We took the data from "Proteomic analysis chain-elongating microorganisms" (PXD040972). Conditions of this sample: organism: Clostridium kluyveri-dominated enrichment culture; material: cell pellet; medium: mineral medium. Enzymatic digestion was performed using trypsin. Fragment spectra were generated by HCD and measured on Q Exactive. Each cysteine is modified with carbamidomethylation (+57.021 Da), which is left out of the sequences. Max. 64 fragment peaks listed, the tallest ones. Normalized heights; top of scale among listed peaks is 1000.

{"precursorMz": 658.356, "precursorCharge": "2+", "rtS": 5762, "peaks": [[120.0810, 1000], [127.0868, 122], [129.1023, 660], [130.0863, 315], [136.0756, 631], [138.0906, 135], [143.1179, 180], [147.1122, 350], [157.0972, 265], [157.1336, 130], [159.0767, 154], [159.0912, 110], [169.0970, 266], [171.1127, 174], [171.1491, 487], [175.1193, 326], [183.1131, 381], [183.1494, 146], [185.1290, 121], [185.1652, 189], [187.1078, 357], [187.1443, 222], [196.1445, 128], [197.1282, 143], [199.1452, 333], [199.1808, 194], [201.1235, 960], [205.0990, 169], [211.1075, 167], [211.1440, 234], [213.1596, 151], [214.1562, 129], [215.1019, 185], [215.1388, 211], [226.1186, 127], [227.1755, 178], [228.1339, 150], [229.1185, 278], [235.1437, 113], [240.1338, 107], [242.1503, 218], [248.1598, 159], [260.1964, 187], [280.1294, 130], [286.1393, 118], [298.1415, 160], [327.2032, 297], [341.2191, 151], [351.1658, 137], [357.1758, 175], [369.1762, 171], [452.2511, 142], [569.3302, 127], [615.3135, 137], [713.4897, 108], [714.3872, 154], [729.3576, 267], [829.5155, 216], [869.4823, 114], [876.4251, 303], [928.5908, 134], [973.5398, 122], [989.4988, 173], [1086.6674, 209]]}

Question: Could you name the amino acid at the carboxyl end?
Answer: Lysine, i.e. K.

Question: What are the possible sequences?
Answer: VVQIFGGYGFTK
Confidence: 99%

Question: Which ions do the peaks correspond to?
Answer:
* 120.08 = immonium F
* 129.10 = y1-H2O
* 136.08 = immonium Y
* 171.15 = a2
* 147.11 = y1
* 199.15 = b2
* 130.09 = y1-NH3
* 876.43 = y8
* 327.20 = b3
* 729.36 = y7
* 989.50 = y9
* 248.16 = y2
* 341.22 = int VQI
* 452.25 = y4
* 615.31 = y5